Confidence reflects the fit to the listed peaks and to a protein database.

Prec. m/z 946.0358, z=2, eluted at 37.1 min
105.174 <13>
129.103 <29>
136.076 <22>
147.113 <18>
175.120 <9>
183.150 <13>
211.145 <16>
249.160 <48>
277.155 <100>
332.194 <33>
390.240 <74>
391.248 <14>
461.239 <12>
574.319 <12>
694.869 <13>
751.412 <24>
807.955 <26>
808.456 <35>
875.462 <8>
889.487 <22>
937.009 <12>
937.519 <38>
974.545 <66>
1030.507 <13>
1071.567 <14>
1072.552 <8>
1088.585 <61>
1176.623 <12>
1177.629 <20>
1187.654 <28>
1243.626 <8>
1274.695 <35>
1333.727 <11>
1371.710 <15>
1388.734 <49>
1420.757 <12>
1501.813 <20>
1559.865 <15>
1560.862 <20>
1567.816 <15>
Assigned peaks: y1+ +K 147.113 | y3+ +GQ 332.194 | y4+ +E 461.239 | y5+ +L 574.319 | y8+ +PFR 974.545 | y9+ +N 1088.585 | y10+ +V 1187.654 | y11+ +S 1274.695 | y12+ +N 1388.734 | y12++ 694.869 | y13+ +L 1501.813 | y13++ 751.412 | y14++ +L 807.955 | y15++ +Y 889.487 | b2+ +LY 277.155 | b3+ +L 390.240 | b13+ 1559.865 | y1-H2O+ 129.103 | y9-NH3+ 1071.567 | y12-NH3+ 1371.710 | a2+ 249.160 | precursor-NH3++ 937.519 | immonium Y 136.076 | y14++ isotope 808.456 | b13+ isotope 1560.862
Best hit: LYLLNSVNPFRLEGQK - 90%
PTMs: none
Mass error: +10.9 ppm
Bond coverage: 12 of 15
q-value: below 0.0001
Organism: Methanococcus maripaludis
Residues the ladder does not order: P9-R11, G14-Q15

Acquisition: Species in the dataset: Nitratidesulfovibrio vulgaris str. Hildenborough and Methanococcus maripaludis S2. Experimental condition: treatment: monoculture; material: whole cells; medium: CCMA medium, anaerobic, 37 °C; time: stationary phase. The protease here was trypsin. Mass spectrometer Orbitrap Exploris 480, fragmentation HCD.